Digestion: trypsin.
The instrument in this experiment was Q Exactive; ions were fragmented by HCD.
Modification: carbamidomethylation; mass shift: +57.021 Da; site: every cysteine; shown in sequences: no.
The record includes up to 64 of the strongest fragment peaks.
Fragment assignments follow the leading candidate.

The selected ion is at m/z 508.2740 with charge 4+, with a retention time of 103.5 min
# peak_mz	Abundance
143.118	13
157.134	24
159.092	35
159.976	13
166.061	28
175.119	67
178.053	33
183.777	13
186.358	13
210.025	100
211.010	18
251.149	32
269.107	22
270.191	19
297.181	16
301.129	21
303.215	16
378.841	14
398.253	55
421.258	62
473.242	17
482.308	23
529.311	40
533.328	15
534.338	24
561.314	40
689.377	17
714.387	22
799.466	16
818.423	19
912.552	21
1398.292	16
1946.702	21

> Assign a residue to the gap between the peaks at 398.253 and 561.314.
The match is tyrosine (Y): gap 163.061, residue mass 163.063.

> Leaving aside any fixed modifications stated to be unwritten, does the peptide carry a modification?
No modifications to list.

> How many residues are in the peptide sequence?
15 residues long.

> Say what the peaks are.
mz,ion
175.119,y1
421.258,y3
534.338,y4
799.466,y6
912.552,y7
270.191,b2
398.253,b3
561.314,b4
689.377,b5
818.423,b6

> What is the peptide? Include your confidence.
- RIQYQEYHLQHLFVR (0.99)

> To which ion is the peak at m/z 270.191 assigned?
m/z 270.191 is assigned as b2, that is, the first 2 residues (RI), charge 1+.

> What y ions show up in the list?
y1, y3, y4, y6 and y7.